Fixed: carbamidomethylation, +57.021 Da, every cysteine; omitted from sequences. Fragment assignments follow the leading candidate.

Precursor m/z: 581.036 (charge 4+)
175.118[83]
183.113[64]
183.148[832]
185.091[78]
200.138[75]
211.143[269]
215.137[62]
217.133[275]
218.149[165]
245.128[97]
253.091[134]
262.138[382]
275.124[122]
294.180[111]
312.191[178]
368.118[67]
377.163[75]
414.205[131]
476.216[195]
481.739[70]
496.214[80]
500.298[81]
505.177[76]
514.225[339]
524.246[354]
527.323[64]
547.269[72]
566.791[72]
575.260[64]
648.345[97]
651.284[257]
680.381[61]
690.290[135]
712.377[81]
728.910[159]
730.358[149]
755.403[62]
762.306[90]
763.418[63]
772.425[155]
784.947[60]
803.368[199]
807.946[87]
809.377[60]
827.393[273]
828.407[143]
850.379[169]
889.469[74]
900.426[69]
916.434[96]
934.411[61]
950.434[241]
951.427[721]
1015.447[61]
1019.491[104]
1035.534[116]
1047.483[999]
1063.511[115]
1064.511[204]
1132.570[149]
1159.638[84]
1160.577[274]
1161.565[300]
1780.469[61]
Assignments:
y2	262.138
y3	377.163
y4	514.225
y5	651.284
y7	850.379
y8	951.427
y8++	476.216
y9	1064.511
y10	1161.565
b2	245.128
b4	500.298
b6	712.377
b7++	414.205
b9	1047.483
b9++	524.246
b10	1160.577
y4-H2O	496.214
a2	217.133
a9	1019.491
a10	1132.570
int IP-CO	183.148
int IP	211.143
int IT	215.137
int HD	253.091
int HH	275.124
int PIT-H2O	294.180
int PIT	312.191
int HDD	368.118
int HHDD	505.177
int PITAQH	648.345
Putative peptide: PFVRPDDYGIPITAQHHDDK
Est. probability: 99%
Monoisotopic mass: 2320.1236 Da | Intensity explained: 67% | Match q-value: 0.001 | Organism: Nitrospira moscoviensis | Neutral mass: 2320.115 Da | Stretches of unproven order: P1-F2, V3-R4, P5-D6, Y8-G9, A14-Q15, D19-K20

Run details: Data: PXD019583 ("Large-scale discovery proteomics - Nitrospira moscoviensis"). Material from Nitrospira moscoviensis was analysed. The sample: run type: fraction series; strain: M-1; genome: NZ_CP011801.1; material: cells; medium: NOB mineral salts medium with nitrite; setting: membrane bioreactor, steady state; extract: soluble protein fraction, high pH reversed-phase fractionated; fraction: high pH fraction 6. Enzymatic digestion was performed using trypsin. Measurements were performed with Q Exactive as the instrument.